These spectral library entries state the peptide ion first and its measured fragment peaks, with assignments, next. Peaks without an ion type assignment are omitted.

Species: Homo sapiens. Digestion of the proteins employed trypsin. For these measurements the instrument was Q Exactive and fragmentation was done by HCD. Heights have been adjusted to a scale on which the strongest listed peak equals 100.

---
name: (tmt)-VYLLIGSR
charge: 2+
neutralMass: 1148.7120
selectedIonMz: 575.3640
productMz: [136.076,158.093,175.119,230.170,245.125,301.244,302.147,319.173,329.239,390.239,415.233,432.257,492.302,545.342,605.387,658.425,718.471,821.489]
i: [66.0,24.8,88.5,100.0,9.0,26.6,16.0,8.3,35.5,13.3,9.3,7.5,37.7,8.2,63.6,11.6,47.4,27.1]
label: ["Imm-Y","y1-NH3","y1","tag ion","y2-NH3","a1","y3-NH3","y3","b1","int. YLL","y4-NH3","y4","b2","y5","b3","y6","b4","y7"]
P(correct): 99%